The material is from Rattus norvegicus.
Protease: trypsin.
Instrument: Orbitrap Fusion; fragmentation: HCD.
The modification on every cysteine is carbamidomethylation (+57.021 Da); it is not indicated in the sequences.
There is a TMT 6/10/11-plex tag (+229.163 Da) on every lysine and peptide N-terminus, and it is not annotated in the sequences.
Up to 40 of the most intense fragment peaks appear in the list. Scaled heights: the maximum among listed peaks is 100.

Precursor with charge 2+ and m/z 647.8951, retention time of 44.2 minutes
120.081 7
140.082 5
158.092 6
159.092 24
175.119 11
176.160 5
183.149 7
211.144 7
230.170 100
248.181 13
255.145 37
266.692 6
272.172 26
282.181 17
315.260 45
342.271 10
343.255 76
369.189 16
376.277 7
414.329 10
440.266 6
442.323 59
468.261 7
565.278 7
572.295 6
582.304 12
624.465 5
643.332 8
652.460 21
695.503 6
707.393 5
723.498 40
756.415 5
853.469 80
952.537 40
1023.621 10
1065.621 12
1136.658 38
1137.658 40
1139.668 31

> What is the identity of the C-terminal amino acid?
R (arginine).

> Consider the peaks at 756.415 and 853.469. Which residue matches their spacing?
The gap amounts to 97.054; the matching residue is proline (P) at residue mass 97.053.

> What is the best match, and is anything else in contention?
IVPLAWNPR (99%)

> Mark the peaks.
175.119 -> y1, 272.172 -> y2, 572.295 -> y4, 643.332 -> y5, 756.415 -> y6, 853.469 -> y7, 952.537 -> y8, 343.255 -> b1, 442.323 -> b2, 652.460 -> b4, 723.498 -> b5, 1023.621 -> b7, 158.092 -> y1-NH3, 255.145 -> y2-NH3, 369.189 -> y3-NH3, 468.261 -> y8-NH3++, 315.260 -> a1, 414.329 -> a2, 624.465 -> a4, 695.503 -> a5, 183.149 -> int. PL-CO, 211.144 -> int. PL, 282.181 -> int. PLA, 582.304 -> int. PLAWN, 159.092 -> imm. W, 230.170 -> whole tag

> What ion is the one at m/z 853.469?
m/z 853.469, ion y7, the last 7 residues (PLAWNPR), charge 1+.

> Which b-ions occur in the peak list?
b1, b2, b4, b5 and b7.